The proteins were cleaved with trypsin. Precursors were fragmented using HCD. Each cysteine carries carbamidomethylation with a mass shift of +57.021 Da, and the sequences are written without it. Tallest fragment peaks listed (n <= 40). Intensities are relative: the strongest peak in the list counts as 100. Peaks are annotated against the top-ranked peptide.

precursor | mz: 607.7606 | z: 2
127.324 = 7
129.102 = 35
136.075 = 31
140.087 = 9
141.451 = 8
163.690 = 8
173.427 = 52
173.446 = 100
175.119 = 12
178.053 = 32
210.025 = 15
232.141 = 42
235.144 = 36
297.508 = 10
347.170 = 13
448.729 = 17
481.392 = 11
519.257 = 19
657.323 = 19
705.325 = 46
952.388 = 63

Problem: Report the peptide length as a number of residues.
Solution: Its length is 11 residues.

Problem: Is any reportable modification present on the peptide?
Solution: The answer is yes: deamidation on N9.

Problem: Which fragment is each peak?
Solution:
y1 +R 175.12
y2 +G 232.14
y3 +N(deam) 347.17
y5 +AT 519.26
y7 +GE 705.33
y9 +SC 952.39
a2 235.14
imm Y 136.08

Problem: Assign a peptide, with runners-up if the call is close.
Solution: VYSCGEATN(deam)GR
P(correct): 99%

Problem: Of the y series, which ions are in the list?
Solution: y1, y2, y3, y5, y7 and y9.